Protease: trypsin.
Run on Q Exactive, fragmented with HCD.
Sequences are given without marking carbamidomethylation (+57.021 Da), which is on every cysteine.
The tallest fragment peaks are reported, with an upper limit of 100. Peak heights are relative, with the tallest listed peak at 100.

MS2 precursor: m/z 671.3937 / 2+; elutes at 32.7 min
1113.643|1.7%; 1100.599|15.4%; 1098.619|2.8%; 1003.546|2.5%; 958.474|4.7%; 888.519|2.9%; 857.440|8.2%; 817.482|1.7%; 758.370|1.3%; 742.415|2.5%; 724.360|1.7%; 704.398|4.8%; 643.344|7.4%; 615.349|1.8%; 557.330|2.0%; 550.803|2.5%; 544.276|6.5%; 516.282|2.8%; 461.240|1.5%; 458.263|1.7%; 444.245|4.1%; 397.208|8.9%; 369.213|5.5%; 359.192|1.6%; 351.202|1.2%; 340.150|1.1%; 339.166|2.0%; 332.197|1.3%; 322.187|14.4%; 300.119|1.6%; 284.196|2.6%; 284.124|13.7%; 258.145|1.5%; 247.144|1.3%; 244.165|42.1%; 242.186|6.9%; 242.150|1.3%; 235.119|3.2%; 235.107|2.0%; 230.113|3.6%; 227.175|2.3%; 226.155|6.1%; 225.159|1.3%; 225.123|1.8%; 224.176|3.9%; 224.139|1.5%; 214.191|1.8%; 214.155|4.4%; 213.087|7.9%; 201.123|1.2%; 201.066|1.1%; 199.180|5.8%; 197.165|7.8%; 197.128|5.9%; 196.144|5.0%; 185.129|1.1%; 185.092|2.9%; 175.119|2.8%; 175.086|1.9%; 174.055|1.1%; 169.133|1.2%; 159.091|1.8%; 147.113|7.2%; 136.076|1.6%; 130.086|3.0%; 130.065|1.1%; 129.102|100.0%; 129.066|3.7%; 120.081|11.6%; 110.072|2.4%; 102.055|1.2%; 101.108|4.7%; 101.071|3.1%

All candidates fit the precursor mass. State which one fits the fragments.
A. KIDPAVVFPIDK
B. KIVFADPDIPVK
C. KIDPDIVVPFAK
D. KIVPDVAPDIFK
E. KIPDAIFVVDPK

E fits best.

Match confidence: secure
Marked peaks: 129.102 [y1-18]; 244.165 [y2]; 1100.599 [y10]; 284.124 [int. PDA]; 120.081 [immonium F]; 397.208 [int. IPDA]; 643.344 [int. PDAIFV]; 147.113 [y1]; 242.186 [b2]; 544.276 [int. PDAIF]; 226.155 [y2-18]; 704.398 [y6]; 101.108 [a1]; 224.176 [b2-18]; 130.086 [y1-17]; 888.519 [y8]; 1098.619 [b10]; 550.803 [y10^2]; 1003.546 [y9]; 557.330 [y5]; 214.191 [a2]; 817.482 [y7]; 458.263 [y4]; 359.192 [y3]; 461.240 [int. FVVD]; 332.197 [int. AIF]; 225.159 [b2-17]